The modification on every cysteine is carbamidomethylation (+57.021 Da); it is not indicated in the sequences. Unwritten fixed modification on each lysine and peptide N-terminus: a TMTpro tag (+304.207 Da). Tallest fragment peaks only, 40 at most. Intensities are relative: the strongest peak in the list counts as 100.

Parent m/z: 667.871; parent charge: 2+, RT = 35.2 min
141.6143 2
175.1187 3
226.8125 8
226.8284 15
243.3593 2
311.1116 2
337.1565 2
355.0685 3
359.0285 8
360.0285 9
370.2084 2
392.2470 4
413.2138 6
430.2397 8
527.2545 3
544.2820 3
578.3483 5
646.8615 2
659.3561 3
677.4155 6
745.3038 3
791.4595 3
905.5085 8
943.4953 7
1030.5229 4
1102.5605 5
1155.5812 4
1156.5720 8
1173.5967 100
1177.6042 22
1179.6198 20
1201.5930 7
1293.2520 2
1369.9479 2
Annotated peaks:
* 175.1187 = y1 +R
* 430.2397 = y4 +PTG
* 544.2820 = y5 +N
* 943.4953 = y9
* 392.2470 = b1 +S
* 578.3483 = b3 +SV
* 677.4155 = b4 +V
* 791.4595 = b5 +N
* 905.5085 = b6 +N
* 413.2138 = y4-NH3
* 527.2545 = y5-NH3
* 659.3561 = parent-NH3^2+
Rank 1: SSVVNNPTGR (firm, 99%)
Elemental formula: C49[13C]7H96N16[15N]2O19
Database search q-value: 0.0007
Order taken from the database: S2-V3, P7-G9

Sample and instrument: The peptides result from digestion with trypsin. Spectra were acquired on Orbitrap Fusion Lumos.